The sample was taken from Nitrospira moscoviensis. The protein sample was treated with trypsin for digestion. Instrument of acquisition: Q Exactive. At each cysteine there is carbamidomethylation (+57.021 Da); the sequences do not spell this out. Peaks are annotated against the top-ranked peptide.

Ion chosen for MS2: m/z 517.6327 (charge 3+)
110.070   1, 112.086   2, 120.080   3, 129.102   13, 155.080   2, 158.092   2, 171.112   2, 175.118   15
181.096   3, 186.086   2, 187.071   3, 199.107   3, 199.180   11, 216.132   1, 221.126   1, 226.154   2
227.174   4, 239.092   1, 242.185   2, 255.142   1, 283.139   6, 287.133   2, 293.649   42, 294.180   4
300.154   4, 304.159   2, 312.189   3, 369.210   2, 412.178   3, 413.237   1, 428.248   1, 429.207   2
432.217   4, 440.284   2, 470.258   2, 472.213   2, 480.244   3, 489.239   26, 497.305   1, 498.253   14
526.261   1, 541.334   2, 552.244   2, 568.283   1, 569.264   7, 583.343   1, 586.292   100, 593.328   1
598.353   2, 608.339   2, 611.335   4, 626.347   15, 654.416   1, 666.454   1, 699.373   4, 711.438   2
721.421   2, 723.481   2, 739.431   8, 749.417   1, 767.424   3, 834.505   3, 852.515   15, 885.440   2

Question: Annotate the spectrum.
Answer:
mz,ion
112.086,immonium R-17
155.080,internal PG
158.092,y1-17
171.112,internal LG
175.118,y1
181.096,internal PT-18
186.086,internal GQ
187.071,internal GE
199.107,internal PT
199.180,a2
226.154,internal KP
227.174,b2
242.185,internal LK
283.139,internal PGQ
287.133,y2-17
293.649,y5(2+)
294.180,internal PTL-18
300.154,internal LGE
304.159,y2
312.189,internal PTL
369.210,internal PTLG
412.178,internal PGQE
413.237,internal LGEI
432.217,y3
440.284,internal LKPT
472.213,y4-17
489.239,y4
498.253,internal PTLGE
568.283,y5-18
569.264,y5-17
586.292,y5
611.335,internal PTLGEI
666.454,b6
699.373,y6
834.505,b8-18
852.515,b8
885.440,y8

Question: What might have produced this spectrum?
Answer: ILKPTLGEIPGQER (0.99)